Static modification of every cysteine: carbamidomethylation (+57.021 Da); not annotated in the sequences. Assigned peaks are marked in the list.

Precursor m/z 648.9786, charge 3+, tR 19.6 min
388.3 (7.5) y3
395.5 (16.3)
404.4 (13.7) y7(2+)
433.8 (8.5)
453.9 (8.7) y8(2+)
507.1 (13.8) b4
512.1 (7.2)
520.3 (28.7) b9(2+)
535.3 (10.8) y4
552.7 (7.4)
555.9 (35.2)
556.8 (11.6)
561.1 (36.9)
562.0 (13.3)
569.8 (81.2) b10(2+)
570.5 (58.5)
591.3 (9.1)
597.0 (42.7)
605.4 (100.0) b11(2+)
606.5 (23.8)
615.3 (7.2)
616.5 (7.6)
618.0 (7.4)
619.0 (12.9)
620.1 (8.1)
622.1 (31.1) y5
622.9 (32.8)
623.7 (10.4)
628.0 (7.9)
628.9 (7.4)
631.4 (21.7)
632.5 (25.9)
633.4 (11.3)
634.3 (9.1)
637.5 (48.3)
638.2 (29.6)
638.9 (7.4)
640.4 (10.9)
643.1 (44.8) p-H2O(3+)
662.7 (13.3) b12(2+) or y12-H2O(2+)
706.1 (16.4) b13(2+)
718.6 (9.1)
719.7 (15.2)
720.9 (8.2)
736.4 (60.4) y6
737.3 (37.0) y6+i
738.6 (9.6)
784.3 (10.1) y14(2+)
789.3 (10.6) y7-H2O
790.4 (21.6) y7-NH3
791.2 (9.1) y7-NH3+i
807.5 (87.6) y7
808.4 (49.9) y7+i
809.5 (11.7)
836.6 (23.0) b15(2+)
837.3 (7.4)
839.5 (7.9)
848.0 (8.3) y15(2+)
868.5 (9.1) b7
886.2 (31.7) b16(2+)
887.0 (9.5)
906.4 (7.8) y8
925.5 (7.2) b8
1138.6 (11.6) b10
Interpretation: YSQKPTYGNVANSM(ox)NVR
Confidence: very strong, 99%
Formula: C82H129N25O28S; Mass error: -1.0 ppm; Intensity explained: 55%; Bonds covered: 13 of 16; Species: Eubacterium limosum; Stretches of unproven order: Y1-S2, P5-Y7

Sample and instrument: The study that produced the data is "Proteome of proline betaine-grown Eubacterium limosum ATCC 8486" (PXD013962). The biological material was derived from Eubacterium limosum. The sample: strain: ATCC 8486; material: cells; medium: defined medium with 50 mM proline betaine; treatment: growth substrate proline betaine. Proteins were cut into peptides with trypsin. For these measurements the instrument was Orbitrap Fusion. Expect fragment mass errors of up to 0.5 m/z.